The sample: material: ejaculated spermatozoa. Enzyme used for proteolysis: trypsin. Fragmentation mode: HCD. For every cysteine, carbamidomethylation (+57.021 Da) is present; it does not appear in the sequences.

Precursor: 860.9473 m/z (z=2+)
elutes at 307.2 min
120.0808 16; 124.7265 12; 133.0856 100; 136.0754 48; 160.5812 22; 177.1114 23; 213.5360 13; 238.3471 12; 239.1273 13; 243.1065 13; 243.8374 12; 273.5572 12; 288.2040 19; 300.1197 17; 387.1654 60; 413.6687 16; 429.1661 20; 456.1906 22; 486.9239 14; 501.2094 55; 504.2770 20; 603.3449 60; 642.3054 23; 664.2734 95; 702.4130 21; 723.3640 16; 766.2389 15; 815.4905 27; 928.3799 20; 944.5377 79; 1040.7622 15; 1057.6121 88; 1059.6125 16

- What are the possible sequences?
  [-17.0265]-QFQNYIELVVSELR 0.99

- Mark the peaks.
  664.27 b5, 1057.61 y9, 944.54 y8, 603.34 y5, 387.17 b3, 501.21 b4, 136.08 immonium Y, 815.49 y7, 702.41 y6, 504.28 y4, 288.20 y2, 120.08 immonium F, 243.11 int(QN)

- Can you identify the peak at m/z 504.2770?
  The signal at m/z 504.2770 is annotated y4: the last 4 residues (SELR), charge 1+.

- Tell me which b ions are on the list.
  b3, b4 and b5.

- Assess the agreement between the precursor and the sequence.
  Theory gives m/z 860.9489; the error is then -1.8 ppm.